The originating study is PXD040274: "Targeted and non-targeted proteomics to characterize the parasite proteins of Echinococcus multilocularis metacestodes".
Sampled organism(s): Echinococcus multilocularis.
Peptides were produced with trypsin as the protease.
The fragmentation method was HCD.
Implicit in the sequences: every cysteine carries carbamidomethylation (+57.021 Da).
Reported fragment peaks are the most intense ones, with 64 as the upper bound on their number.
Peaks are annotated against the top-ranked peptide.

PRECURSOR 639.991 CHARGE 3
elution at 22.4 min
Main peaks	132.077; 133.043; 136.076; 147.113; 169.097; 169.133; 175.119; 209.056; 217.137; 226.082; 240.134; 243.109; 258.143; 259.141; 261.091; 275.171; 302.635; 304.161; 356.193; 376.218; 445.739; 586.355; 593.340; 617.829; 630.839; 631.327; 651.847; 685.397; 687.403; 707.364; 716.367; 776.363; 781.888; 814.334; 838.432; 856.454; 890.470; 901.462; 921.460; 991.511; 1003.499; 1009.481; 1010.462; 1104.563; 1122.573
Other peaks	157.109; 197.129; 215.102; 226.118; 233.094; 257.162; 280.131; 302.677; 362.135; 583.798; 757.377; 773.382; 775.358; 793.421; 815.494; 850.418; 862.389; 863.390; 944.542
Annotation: 147.113: y1 +K; 275.171: y2 +Q; 376.218: y3 +T; 586.355: y5 +PL; 687.403: y6 +T; 815.494: y7 +K; 944.542: y8 +E; 651.847: y11^2 +TEQ; 716.367: y12^2 +E; 781.888: y13^2 +M; 838.432: y14^2 +I; 243.109: b2 +NQ; 356.193: b3 +I; 257.162: y2-H2O; 258.143: y2-NH3; 707.364: y12-H2O^2; 773.382: y13-NH3^2; 226.082: b2-NH3; 362.135: int(MET)
Match: NQIMETEQEKTPLTQK
P(correct): 0.99
Next best: none in contention
Modified residues: none
Monoisotopic mass: 1916.9513 Da
Intensity explained: 32%
Bonds covered: 11 of 15
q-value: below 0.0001
Protein match: Calcium-transporting ATPase (EmuJ_000244800, A0A087W259)
Residues: 235-250
Stretches of unproven order: N1-Q2, T6-Q8, P12-L13